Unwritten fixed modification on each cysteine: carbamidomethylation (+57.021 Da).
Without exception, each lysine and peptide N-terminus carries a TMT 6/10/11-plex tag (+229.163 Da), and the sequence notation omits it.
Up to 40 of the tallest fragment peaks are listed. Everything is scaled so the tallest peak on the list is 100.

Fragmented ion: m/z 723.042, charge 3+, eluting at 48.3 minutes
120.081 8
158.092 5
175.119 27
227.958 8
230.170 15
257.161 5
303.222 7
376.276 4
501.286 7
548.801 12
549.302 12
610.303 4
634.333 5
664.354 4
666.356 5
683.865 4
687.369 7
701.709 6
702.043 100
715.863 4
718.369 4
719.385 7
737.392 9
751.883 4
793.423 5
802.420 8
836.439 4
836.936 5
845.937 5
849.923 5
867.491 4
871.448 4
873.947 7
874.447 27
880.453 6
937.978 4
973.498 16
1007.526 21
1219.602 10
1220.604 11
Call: TM(+15.99)SVQRPDGNVAFSSAVR (confidence 90%)
Molecular formula: C88[13C]4H152N27[15N]O30S
Monoisotopic mass: 2166.1054 Da
From protein: Uninflatable, isoform C (uif, E1JHA6)
Residues: 895-912
Precursor neutral mass: 2166.104 Da
Fragment matches: 175.12 -> y1; 1007.53 -> y10; 230.17 -> whole tag; 1220.60 -> y12 isotope; 1219.60 -> y12; 737.39 -> y7; 120.08 -> imm F; 303.22 -> a1; 501.29 -> b3-CH4SO; 719.39 -> y7-H2O; 701.71 -> p-CH4SO+++; 666.36 -> y6; 158.09 -> y1-NH3; 257.16 -> y2-NH3; 610.30 -> y12++; 715.86 -> b11++; 664.35 -> b4

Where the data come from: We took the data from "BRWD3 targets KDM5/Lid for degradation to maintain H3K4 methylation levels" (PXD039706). Taxonomy: Drosophila melanogaster. Protease for the digest: trypsin. Run on Orbitrap Fusion, fragmented with HCD.